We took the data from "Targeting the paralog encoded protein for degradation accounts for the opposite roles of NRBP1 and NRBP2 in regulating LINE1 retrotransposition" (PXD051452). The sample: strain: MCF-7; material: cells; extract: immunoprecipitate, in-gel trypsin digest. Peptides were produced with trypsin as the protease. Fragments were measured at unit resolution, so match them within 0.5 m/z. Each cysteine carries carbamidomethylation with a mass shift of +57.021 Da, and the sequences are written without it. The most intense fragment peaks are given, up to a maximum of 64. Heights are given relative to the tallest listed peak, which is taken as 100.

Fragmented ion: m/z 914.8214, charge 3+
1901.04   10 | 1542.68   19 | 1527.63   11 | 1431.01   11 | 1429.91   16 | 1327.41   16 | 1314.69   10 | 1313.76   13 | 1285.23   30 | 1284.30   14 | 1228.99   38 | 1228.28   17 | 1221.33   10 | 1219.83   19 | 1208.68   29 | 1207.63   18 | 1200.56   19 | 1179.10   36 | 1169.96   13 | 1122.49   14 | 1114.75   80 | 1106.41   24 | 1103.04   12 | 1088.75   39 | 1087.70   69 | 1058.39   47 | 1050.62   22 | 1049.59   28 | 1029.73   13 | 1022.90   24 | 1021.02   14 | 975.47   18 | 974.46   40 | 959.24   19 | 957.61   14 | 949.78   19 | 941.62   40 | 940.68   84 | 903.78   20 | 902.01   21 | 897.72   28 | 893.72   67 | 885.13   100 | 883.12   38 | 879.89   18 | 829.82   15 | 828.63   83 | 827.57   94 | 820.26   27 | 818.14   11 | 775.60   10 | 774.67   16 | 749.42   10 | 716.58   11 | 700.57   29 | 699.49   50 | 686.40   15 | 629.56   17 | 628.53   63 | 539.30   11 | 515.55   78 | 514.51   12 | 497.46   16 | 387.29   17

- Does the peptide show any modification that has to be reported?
  Yes. What should be reported: oxidation on M16.

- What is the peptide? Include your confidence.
  1. AEKPLFSSNPELDNLM[Oxidation]IQAIQVLR (prob. 99%)

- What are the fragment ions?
  y3 (387.29), y4 (515.55), y5 (628.53), y6 (699.49), y7 (827.57), y8 (940.68), y9 (1087.70), y12 (1429.91), y15++ (885.13), y19++ (1103.04), y21++ (1207.63), b5 (539.30), b6 (686.40), b9 (974.46), b11 (1200.56), b12 (1313.76), b14 (1542.68), b16++ (902.01), b18++ (1022.90), b19++ (1058.39), b20++ (1114.75), b22++ (1228.28), y4-H2O (497.46), y23-H2O++ (1327.41), b9-NH3 (957.61), b17-H2O++ (949.78), y5 isotope (629.56), y6 isotope (700.57), y8 isotope (941.62), b9 isotope (975.47), y9 isotope (1088.75), b12 isotope (1314.69), y12 isotope (1431.01)

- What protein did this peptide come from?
  Homeobox protein Meis1 (MEIS1, O00470), residues 130 to 153; the same sequence is also encoded elsewhere (other genes: 1).

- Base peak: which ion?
  m/z: 885.13 | Ion: y15++ | Description: the last 15 residues (PELDNLMIQAIQVLR), charge 2+

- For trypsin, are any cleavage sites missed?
  None were missed.

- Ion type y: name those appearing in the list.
  y3, y4, y5, y6, y7, y8, y9, y12, y15, y19 and y21.